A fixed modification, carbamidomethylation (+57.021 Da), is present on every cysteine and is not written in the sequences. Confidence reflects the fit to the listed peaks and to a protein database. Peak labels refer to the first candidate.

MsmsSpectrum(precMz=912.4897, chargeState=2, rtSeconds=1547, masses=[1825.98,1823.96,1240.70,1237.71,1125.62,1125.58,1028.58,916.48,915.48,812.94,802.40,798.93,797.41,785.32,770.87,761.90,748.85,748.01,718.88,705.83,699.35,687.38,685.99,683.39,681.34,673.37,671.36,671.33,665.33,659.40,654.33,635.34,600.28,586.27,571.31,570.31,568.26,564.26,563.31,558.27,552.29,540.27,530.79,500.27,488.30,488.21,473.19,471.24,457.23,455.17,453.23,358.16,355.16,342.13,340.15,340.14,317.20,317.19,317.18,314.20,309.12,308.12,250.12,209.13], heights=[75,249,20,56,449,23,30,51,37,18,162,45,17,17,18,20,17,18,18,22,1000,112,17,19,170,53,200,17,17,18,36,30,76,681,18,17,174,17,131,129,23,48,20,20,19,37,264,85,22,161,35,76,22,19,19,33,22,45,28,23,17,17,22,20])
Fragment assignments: 317.19 y3 +AAR | 687.38 y7 | 802.40 y8 +D | 915.48 y9 +L | 1125.62 y11 +PL | 563.31 y11++ | 358.16 b3 +EVE | 473.19 b4 +D | 586.27 b5 +L | 699.35 b6 +L | 340.15 b3-H2O | 455.17 b4-H2O | 568.26 b5-H2O | 681.34 b6-H2O | 558.27 a5 | 671.36 a6 | 1823.96 precursor | 457.23 int VEDL | 471.24 int EDLL
Candidate sequences:
- EVEDLLPLLDAEAVAAR (0.99)
Molecular formula: C80H134N20O28 | Error: -1.5 ppm | Taxon: Akkermansia muciniphila | Measured neutral mass: 1822.965 Da | Residues whose order the peaks leave open: E1-E3, P7-L8, A11-V14, A15-R17

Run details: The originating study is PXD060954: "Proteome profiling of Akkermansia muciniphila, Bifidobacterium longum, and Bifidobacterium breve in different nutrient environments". Sample origin: Akkermansia muciniphila ATCC BAA-835. Peptides were generated by digestion with trypsin. The mass spectrometer used for acquisition was timsTOF Pro.